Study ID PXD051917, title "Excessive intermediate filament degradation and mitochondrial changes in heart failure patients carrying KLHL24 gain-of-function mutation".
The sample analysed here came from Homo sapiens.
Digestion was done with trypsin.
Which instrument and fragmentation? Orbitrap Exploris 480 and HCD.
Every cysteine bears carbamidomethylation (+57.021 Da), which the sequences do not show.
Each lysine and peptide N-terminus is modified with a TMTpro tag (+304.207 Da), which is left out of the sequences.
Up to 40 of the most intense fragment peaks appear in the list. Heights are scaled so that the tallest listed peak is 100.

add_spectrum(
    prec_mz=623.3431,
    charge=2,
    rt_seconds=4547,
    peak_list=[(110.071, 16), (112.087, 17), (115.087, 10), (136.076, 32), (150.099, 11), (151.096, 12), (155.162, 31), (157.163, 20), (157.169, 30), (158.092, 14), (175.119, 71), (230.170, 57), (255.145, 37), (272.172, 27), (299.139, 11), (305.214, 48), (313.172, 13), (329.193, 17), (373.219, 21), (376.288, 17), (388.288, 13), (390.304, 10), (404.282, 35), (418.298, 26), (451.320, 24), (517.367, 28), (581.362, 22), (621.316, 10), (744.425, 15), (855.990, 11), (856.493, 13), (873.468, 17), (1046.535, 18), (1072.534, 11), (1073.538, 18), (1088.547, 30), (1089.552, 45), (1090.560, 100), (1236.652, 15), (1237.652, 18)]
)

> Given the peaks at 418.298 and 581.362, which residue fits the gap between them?
They sit 163.064 apart, and that matches tyrosine (Y) (residue mass 163.063).

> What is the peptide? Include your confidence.
- LYYETPR (0.99)

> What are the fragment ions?
* 112.087 = imm(R-NH3)
* 136.076 = imm(Y)
* 158.092 = y1-NH3
* 175.119 = y1
* 255.145 = y2-NH3
* 272.172 = y2
* 305.214 = intact tag
* 373.219 = y3
* 390.304 = a1
* 418.298 = b1
* 581.362 = b2
* 744.425 = b3
* 873.468 = b4

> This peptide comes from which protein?
Zinc finger TRAF-type-containing protein 1 (ZFTRAF1, P0DTL6), residues 290 to 296.

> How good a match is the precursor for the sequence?
We calculate m/z 623.3436, so the error is -0.7 ppm.

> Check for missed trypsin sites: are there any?
No.

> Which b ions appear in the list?
b1, b2, b3 and b4.